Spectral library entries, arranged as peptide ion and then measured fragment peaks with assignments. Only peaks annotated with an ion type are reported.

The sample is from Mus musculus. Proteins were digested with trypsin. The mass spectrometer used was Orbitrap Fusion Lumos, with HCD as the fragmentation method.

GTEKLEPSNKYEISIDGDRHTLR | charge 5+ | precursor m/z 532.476
1) 159.075 5 "b2"
2) 175.118 8 "y1"
3) 320.668 4 "b6-H2O(2+)"
4) 341.709 10 "y5(2+)"
5) 361.525 4 "y9(3+)"
6) 427.733 49 "y7(2+)"
7) 476.733 6 "y8-NH3(2+)"
8) 485.246 100 "y8(2+)"
9) 500.271 5 "internal EKLE"
10) 511.285 6 "b5-H2O"
11) 529.075 10 "prec-NH3(5+)"
12) 541.787 41 "y9(2+)"
13) 576.298 6 "y10-H2O(2+)"
14) 576.790 6 "y10-NH3(2+)"
15) 585.301 79 "y10(2+)"
16) 606.310 7 "y15(3+)"
17) 621.322 8 "b17(3+)"
18) 624.317 4 "b11(2+)"
19) 635.322 12 "y16(3+)"
20) 640.329 7 "b6-H2O"
21) 641.842 15 "y11(2+)"
22) 658.341 35 "b6"
23) 667.678 52 "y17(3+)"
24) 679.828 7 "b12-H2O(2+)"
25) 688.839 22 "b12(2+)"
26) 697.357 4 "y12-H2O(2+)"
27) 706.369 15 "y12(2+)"
28) 719.334 10 "internal PSNKYE"
29) 736.371 5 "b13-H2O(2+)"
30) 745.376 6 "b13(2+)"
31) 748.380 4 "y19(3+)"
32) 779.892 6 "b14-H2O(2+)"
33) 780.390 7 "b14-NH3(2+)"
34) 787.897 23 "y13(2+)"
35) 851.945 5 "y14(2+)"
36) 908.963 4 "y15(2+)"
37) 952.476 6 "y16(2+)"
Est. probability: 0.99

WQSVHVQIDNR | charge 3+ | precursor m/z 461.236
1) 159.092 90 "imm W"
2) 175.118 52 "y1"
3) 289.161 88 "y2"
4) 441.232 55 "y7(2+)"
5) 481.753 23 "y8-H2O(2+)"
6) 517.275 32 "y4"
7) 534.276 24 "y9(2+)"
8) 589.798 65 "y10-NH3(2+)"
9) 627.320 26 "y5-H2O"
10) 645.333 100 "y5"
11) 744.402 74 "y6"
12) 881.456 26 "y7"
Est. probability: 0.99

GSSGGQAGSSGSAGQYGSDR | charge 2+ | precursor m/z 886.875
1) 175.118 14 "y1"
2) 186.087 8 "internal GQ"
3) 243.108 9 "internal GGQ"
4) 377.174 6 "y3"
5) 434.197 23 "y4"
6) 456.182 8 "b6-H2O"
7) 474.189 7 "b6"
8) 527.220 7 "b7-H2O"
9) 545.228 8 "b7"
10) 597.263 21 "y5"
11) 782.342 36 "y7"
12) 853.378 21 "y8"
13) 940.404 11 "y9"
14) 997.427 39 "y10"
15) 1084.456 40 "y11"
16) 1171.486 37 "y12"
17) 1228.507 100 "y13"
18) 1299.552 64 "y14"
19) 1427.609 8 "y15"
Est. probability: 0.99

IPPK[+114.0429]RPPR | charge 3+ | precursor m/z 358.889
1) 112.087 2 "imm R-NH3"
2) 157.108 2 "y1-H2O"
3) 175.119 8 "y1"
4) 183.150 4 "a2"
5) 211.144 2 "b2"
6) 288.843 2 "y6(3+)"
7) 321.195 18 "y7(3+)"
8) 369.225 9 "y3"
9) 384.236 3 "y5(2+)"
10) 424.249 21 "y6-NH3(2+)"
11) 432.760 100 "y6(2+)"
12) 472.776 15 "y7-NH3(2+)"
13) 481.286 53 "y7(2+)"
14) 496.298 3 "internal PK[+114.0429]R"
15) 508.300 2 "y4-NH3"
16) 593.347 1 "internal PPK[+114.0429]R"
17) 750.433 2 "y5-NH3"
18) 847.481 3 "y6-NH3"
19) 864.512 2 "y6"
Est. probability: 0.99

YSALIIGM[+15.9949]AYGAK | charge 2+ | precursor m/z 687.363
1) 129.102 62 "y1-H2O"
2) 130.086 10 "y1-NH3"
3) 136.075 63 "imm Y"
4) 147.113 15 "y1"
5) 157.133 9 "internal AL-CO"
6) 185.127 11 "internal AL"
7) 199.180 16 "internal LI-CO"
8) 201.123 8 "y2-NH3"
9) 223.108 19 "a2"
10) 227.175 11 "internal LI"
11) 233.092 45 "b2-H2O"
12) 251.103 18 "b2"
13) 272.160 19 "internal SAL"
14) 275.171 14 "y3"
15) 298.212 13 "internal ALI"
16) 304.128 87 "b3-H2O"
17) 322.140 47 "b3"
18) 385.243 13 "internal SALI"
19) 407.229 28 "a4"
20) 417.214 13 "b4-H2O"
21) 435.224 40 "b4"
22) 438.236 19 "y4"
23) 509.270 11 "y5"
24) 520.313 10 "a5"
25) 548.308 15 "b5"
26) 649.331 50 "y7-CH4SO"
27) 656.311 9 "y6"
28) 713.328 71 "y7"
29) 762.412 56 "y8-CH4SO"
30) 826.413 100 "y8"
31) 875.493 39 "y9-CH4SO"
32) 939.494 51 "y9"
33) 988.581 11 "y10-CH4SO"
34) 1052.572 20 "y10"
35) 1059.619 9 "y11-CH4SO"
36) 1123.619 12 "y11"
37) 1210.640 8 "y12"
Est. probability: 0.99